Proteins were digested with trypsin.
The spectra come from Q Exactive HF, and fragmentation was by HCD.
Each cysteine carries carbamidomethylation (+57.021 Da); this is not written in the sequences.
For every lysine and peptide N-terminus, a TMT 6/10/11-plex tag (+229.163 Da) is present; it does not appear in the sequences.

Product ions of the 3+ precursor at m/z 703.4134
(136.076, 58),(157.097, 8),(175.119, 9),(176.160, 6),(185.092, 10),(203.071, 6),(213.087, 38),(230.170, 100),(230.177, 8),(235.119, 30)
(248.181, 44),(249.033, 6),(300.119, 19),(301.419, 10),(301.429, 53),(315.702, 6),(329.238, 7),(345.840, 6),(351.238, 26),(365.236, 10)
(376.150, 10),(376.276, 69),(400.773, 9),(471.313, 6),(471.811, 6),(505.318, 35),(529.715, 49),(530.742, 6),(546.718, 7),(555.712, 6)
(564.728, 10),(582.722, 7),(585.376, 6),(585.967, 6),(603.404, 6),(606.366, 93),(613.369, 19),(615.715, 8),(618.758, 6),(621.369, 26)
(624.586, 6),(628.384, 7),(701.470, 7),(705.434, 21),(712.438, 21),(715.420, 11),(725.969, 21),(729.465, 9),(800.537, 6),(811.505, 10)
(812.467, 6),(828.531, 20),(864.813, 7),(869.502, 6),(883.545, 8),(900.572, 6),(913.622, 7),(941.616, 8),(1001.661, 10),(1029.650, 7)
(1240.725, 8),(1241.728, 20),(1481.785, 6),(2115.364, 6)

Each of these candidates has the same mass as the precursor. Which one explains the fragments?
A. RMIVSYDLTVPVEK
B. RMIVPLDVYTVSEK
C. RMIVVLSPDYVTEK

The answer is C. The number of matched b and y ions is 5 for A, 5 for B and 11 for C.

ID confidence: 99%
Ion assignments: 376.276 y1+ | 505.318 y2+ | 606.366 y3+ | 705.434 y4+ | 315.702 b3++ | 729.465 b4+ | 365.236 b4++ | 828.531 b5+ | 941.616 b6+ | 471.313 b6++ | 1240.725 b9+ | 613.369 b3-NH3+ | 712.438 b4-NH3+ | 811.505 b5-NH3+ | 701.470 a4+ | 800.537 a5+ | 913.622 a6+ | 300.119 int SPD | 376.150 int PDY | 136.076 imm. Y | 230.170 tag ion | 471.811 b6++ isotope